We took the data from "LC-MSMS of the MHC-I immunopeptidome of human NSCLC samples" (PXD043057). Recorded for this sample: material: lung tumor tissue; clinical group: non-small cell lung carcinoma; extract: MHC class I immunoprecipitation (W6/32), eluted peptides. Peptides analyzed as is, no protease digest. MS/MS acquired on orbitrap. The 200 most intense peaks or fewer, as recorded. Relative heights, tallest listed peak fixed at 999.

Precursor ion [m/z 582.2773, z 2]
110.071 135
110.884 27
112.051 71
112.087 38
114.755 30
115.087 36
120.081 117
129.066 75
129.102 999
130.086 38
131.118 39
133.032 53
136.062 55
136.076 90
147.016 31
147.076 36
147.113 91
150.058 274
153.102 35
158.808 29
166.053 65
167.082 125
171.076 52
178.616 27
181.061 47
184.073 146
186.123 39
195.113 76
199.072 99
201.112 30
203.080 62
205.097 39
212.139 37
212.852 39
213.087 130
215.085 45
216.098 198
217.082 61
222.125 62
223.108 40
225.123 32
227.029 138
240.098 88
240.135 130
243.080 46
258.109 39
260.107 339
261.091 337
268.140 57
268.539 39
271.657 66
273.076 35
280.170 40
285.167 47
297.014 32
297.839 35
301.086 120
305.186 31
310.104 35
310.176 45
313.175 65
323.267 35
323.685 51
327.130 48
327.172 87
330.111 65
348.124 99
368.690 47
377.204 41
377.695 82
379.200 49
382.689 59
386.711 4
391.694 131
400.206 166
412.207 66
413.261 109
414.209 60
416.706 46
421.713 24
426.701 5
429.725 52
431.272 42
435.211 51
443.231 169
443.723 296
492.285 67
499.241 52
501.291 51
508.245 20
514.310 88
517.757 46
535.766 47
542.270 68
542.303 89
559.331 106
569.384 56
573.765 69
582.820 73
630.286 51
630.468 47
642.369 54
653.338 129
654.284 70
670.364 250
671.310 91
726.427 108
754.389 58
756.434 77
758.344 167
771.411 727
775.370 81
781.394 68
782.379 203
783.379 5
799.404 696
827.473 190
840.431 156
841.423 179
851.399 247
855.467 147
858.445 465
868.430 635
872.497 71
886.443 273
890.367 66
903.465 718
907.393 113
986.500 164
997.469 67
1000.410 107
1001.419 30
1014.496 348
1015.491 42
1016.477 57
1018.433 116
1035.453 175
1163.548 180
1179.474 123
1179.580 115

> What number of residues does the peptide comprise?
Number of residues: 9.

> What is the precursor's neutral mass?
First m/z − 1.00728, then × 2: 1162.540 Da.

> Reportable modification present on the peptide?
No modification to report.

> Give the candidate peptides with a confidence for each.
KQREQESQM - almost certain, 99%

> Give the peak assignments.
* 112.087 = immonium R-17
* 150.058 = y1
* 240.135 = b2-17
* 260.107 = y2-18
* 261.091 = y2-17
* 271.657 = b4^2
* 327.172 = b5-17^2
* 348.124 = y3-17
* 391.694 = b6-17^2
* 400.206 = b6^2
* 413.261 = b3
* 414.209 = int(QRE)
* 435.211 = b7-17^2
* 443.723 = b7^2
* 499.241 = b8-17^2
* 514.310 = a4
* 542.270 = int(QREQ)
* 542.303 = b4
* 573.765 = p-17^2
* 642.369 = a5
* 653.338 = b5-17
* 670.364 = b5
* 771.411 = a6
* 781.394 = b6-18
* 782.379 = b6-17
* 783.379 = b6-17 13C
* 799.404 = b6
* 858.445 = a7
* 868.430 = b7-18
* 886.443 = b7
* 890.367 = y7-17
* 907.393 = y7
* 986.500 = a8
* 997.469 = b8-17
* 1014.496 = b8
* 1015.491 = b8 13C
* 1018.433 = y8-17
* 1035.453 = y8
* 1163.548 = p

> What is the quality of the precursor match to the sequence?
From the calculated m/z, 582.2773, an error of 0.0 ppm follows.